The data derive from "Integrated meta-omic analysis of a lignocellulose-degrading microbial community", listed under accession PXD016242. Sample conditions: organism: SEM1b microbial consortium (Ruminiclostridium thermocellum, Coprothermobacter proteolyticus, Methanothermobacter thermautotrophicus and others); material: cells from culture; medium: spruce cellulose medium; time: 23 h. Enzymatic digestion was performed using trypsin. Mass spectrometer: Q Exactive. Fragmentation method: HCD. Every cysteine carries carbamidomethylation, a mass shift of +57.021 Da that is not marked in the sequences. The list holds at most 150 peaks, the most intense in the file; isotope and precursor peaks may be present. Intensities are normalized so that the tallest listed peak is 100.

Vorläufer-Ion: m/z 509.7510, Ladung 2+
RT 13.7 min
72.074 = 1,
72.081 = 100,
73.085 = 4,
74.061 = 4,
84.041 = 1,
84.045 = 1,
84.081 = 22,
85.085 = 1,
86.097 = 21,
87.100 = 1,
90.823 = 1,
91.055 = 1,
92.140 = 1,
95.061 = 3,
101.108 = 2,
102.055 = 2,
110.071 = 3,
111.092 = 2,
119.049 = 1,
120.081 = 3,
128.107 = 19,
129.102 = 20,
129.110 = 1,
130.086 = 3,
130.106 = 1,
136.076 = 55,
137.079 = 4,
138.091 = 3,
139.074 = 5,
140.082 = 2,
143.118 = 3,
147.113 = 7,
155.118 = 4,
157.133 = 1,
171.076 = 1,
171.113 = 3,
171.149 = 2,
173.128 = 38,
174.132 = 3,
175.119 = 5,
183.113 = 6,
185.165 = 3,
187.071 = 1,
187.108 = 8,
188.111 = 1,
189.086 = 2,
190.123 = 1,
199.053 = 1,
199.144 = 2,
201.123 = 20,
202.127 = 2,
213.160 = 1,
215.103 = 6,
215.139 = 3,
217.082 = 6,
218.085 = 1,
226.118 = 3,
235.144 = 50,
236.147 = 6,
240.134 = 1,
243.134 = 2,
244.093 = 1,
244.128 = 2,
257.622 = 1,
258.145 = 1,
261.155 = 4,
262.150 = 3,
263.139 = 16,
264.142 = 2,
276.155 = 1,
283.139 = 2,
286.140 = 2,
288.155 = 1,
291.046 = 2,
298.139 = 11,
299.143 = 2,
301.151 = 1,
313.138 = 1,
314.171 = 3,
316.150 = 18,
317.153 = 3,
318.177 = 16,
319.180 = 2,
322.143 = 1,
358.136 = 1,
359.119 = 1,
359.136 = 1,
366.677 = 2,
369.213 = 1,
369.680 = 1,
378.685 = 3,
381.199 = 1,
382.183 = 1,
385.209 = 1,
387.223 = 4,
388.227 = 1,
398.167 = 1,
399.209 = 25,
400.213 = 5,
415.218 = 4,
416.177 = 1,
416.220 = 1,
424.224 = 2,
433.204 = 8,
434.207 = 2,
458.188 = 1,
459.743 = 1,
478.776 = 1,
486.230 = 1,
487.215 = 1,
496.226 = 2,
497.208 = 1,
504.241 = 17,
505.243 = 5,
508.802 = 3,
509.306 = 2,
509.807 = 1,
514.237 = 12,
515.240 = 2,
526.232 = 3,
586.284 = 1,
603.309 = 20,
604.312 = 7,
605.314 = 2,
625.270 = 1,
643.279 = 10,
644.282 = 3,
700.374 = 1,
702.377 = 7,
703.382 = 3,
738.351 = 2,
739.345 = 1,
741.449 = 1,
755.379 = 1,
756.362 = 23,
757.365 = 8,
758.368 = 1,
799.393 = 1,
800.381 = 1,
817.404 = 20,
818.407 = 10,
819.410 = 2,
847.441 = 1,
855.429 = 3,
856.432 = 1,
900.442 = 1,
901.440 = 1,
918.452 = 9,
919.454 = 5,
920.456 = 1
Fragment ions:
| m/z | ion |
|---|---|
| 175.119 | y1 +R |
| 262.150 | y2 +S |
| 399.209 | y3 +H |
| 514.237 | y4 +N(+0.98) |
| 257.622 | y4++ |
| 643.279 | y5 +E |
| 322.143 | y5++ |
| 756.362 | y6 +L |
| 378.685 | y6++ |
| 855.429 | y7 +V |
| 263.139 | b2 +YV |
| 381.199 | y3-H2O |
| 382.183 | y3-NH3 |
| 496.226 | y4-H2O |
| 497.208 | y4-NH3 |
| 625.270 | y5-H2O |
| 313.138 | y5-H2O++ |
| 738.351 | y6-H2O |
| 369.680 | y6-H2O++ |
| 739.345 | b6-H2O |
| 235.144 | a2 |
| 185.165 | int(VL-CO) |
| 213.160 | int(VL) |
| 215.139 | int(LE-CO) |
| 243.134 | int(LE) |
| 72.081 | immonium V |
| 84.045 | immonium E-H2O |
| 86.097 | immonium L/I |
| 102.055 | immonium E |
| 110.071 | immonium H |
| 136.076 | immonium Y |
| 73.085 | immonium V iso1 |
| 87.100 | immonium L/I iso1 |
| 137.079 | immonium Y iso1 |
| 236.147 | a2 iso1 |
| 264.142 | b2 iso1 |
| 400.213 | y3 iso1 |
| 515.240 | y4 iso1 |
| 644.282 | y5 iso1 |
| 757.365 | y6 iso1 |
| 758.368 | y6 iso2 |
| 856.432 | y7 iso1 |
Call: YVLEN(+0.98)HSR
Confidence: firm
Alternative assignments: none
Calculated monoisotopic mass: 1017.4880 Da | Explained intensity: 46% | Cleavages seen: 7 of 7 | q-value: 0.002 | From protein: Adenosylhomocysteinase (ahcY, A3DEQ3) | Protein positions: 364-371 | Measured neutral mass: 1017.487 Da | Residues the ladder does not order: none